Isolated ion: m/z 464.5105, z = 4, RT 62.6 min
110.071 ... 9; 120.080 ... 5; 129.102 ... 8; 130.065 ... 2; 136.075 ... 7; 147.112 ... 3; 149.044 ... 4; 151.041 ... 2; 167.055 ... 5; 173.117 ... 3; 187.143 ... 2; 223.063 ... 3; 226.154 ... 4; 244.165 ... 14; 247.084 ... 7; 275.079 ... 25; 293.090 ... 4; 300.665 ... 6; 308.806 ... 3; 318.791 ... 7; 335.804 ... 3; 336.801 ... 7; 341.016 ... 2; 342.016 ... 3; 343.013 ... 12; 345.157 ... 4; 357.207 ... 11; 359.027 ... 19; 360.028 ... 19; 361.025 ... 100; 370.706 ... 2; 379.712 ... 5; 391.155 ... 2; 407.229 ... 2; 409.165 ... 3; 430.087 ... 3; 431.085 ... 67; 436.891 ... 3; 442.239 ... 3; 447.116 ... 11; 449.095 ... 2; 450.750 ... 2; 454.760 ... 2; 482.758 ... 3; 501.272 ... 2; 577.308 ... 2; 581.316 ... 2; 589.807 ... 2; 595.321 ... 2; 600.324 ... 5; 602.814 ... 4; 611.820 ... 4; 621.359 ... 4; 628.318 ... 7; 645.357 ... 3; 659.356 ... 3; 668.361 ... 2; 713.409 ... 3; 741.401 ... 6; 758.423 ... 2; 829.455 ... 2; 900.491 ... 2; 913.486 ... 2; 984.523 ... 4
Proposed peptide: LGDRWILTAAHTLYPK
How sure: likely
Next best: LGDRWILTAAHTIYPK - long shot
The I/L forms fit the peaks equally well.
Measured neutral mass: 1854.013 Da
Assignments under the best match: 147.112 is y1; 244.165 is y2; 407.229 is y3; 621.359 is y5; 758.423 is y6; 379.712 is y6^2; 829.455 is y7; 900.491 is y8; 450.750 is y8^2; 501.272 is y9^2; 581.316 is y15^3; 442.239 is b4; 628.318 is b5; 741.401 is b6; 668.361 is b12^2; 129.102 is y1-H2O; 226.154 is y2-H2O; 370.706 is y6-H2O^2; 659.356 is b12-H2O^2; 600.324 is a5; 713.409 is a6; 110.071 is immonium H; 136.075 is immonium Y

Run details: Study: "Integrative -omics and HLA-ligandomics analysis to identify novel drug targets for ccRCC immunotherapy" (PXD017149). This one is from Homo sapiens. Sample details: material: tumor tissue; clinical group: clear cell renal cell carcinoma; extract: HLA class II peptides (Tü39 and L243 immunoprecipitation). No protease step here; the peptides were measured undigested. Instrument: LTQ Orbitrap (fragmentation by HCD).